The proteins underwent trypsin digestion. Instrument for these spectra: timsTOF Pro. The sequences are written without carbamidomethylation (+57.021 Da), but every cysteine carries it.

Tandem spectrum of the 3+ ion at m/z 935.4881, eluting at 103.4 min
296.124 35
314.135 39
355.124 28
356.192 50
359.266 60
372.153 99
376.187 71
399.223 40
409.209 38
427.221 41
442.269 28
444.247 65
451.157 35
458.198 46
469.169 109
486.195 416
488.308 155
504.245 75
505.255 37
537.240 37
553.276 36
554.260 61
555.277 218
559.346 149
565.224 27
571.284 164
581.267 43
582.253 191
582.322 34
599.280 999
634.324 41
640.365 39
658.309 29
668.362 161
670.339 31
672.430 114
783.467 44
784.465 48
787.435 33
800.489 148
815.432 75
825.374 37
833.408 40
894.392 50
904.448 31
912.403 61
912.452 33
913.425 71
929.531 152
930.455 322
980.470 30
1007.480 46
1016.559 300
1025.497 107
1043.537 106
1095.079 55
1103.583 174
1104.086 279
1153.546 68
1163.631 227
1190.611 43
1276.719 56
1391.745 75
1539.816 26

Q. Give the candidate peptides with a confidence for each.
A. DQQNIPESIQLFDIFSEQIAEVIK
Reliability: high
Other possibilities: none

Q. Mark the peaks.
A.
m/z 359.266: y3
m/z 488.308: y4
m/z 559.346: y5
m/z 672.430: y6
m/z 800.489: y7
m/z 929.531: y8
m/z 1016.559: y9
m/z 1163.631: y10
m/z 582.322: y10^2
m/z 1276.719: y11
m/z 1391.745: y12
m/z 1103.583: y19^2
m/z 372.153: b3
m/z 486.195: b4
m/z 599.280: b5
m/z 825.374: b7
m/z 912.403: b8
m/z 1025.497: b9
m/z 1153.546: b10
m/z 783.467: y7-NH3
m/z 1095.079: y19-NH3^2
m/z 355.124: b3-NH3
m/z 469.169: b4-NH3
m/z 581.267: b5-H2O
m/z 582.253: b5-NH3
m/z 894.392: b8-H2O
m/z 1007.480: b9-H2O
m/z 458.198: a4
m/z 571.284: a5
m/z 296.124: internal-PES-H2O
m/z 314.135: internal-PES
m/z 356.192: internal-QNI
m/z 376.187: internal-LFD
m/z 427.221: internal-IPES
m/z 442.269: internal-SIQL
m/z 504.245: internal-QLFD
m/z 555.277: internal-PESIQ
m/z 668.362: internal-PESIQL
m/z 1104.086: y19^2 13C